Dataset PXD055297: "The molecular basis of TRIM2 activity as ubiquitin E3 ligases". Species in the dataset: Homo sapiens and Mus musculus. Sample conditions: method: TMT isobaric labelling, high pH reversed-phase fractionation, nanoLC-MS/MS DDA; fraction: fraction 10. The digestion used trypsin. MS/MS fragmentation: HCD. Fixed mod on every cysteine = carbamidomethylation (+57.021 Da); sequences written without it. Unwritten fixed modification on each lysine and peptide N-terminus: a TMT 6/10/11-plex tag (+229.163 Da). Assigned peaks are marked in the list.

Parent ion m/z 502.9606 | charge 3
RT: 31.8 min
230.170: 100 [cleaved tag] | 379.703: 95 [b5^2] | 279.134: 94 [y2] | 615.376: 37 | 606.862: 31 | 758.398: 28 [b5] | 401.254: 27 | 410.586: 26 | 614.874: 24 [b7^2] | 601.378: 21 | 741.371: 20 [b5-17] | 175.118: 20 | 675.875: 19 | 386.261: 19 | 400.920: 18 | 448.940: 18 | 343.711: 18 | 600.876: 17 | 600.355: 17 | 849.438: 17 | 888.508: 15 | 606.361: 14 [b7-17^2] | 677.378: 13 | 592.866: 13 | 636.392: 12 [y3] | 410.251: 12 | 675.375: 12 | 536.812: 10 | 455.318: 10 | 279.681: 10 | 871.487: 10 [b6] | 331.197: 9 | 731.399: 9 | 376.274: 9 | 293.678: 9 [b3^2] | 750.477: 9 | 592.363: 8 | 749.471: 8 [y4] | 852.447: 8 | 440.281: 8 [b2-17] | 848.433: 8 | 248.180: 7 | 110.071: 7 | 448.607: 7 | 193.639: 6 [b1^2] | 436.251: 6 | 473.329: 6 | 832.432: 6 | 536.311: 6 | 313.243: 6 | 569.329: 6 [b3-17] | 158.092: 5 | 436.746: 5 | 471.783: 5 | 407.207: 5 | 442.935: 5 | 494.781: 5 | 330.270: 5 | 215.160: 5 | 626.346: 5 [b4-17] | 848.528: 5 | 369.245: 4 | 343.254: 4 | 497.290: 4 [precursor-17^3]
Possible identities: {"RAEGDIKPY": 0.98}
PTMs: only the fixed ones
Chemical formula: C62[13C]8H113N15[15N]2O19
Calculated mass: 1505.8608 Da
Precursor mass error: -0.5 ppm
Matched intensity: 44%
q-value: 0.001
Measured neutral mass: 1505.860 Da
Order not shown by the fragments: A2-E3, G4-D5, P8-Y9